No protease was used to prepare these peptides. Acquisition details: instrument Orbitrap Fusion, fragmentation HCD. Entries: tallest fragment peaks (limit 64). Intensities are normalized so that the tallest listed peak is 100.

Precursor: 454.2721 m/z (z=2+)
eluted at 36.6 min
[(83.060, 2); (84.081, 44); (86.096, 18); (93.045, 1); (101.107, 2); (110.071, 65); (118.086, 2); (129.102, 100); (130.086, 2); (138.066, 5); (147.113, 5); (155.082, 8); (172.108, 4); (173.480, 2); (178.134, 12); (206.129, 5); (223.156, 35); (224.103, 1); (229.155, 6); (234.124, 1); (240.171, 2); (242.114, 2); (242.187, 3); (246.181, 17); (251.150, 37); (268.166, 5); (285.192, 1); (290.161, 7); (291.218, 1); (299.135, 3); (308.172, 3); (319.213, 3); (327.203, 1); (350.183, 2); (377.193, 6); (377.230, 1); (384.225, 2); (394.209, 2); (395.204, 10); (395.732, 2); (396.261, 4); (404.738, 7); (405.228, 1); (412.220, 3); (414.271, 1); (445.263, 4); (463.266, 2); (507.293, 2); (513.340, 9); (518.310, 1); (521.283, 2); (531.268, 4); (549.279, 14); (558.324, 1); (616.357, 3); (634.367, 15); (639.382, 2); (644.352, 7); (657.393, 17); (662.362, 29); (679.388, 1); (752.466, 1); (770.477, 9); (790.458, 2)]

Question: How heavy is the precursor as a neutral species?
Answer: First m/z − 1.00728, then × 2: 906.530 Da.

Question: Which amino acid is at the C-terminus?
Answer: Valine, symbol V.

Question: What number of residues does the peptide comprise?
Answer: Residue count: 9.

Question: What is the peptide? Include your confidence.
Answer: HLGSPGLKV [99%]

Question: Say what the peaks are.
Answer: 84.081 -> K-NH3 immonium | 86.096 -> L/I immonium | 101.107 -> K immonium | 110.071 -> H immonium | 118.086 -> y1 | 155.082 -> internal PG | 223.156 -> a2 | 224.103 -> internal GSP-H2O | 229.155 -> y2-NH3 | 242.114 -> internal GSP | 242.187 -> internal LK | 246.181 -> y2 | 251.150 -> b2 | 268.166 -> internal PGL | 290.161 -> b3-H2O | 299.135 -> internal GSPG | 308.172 -> b3 | 377.193 -> b4-H2O | 377.230 -> y8-NH3(2+) | 395.204 -> b4 | 395.732 -> b8(2+) | 396.261 -> internal PGLK | 445.263 -> precursor-H2O(2+) | 513.340 -> y5 | 521.283 -> a6 | 531.268 -> b6-H2O | 549.279 -> b6 | 634.367 -> a7 | 639.382 -> y7-H2O | 644.352 -> b7-H2O | 657.393 -> y7 | 662.362 -> b7 | 752.466 -> y8-H2O | 770.477 -> y8 | 790.458 -> b8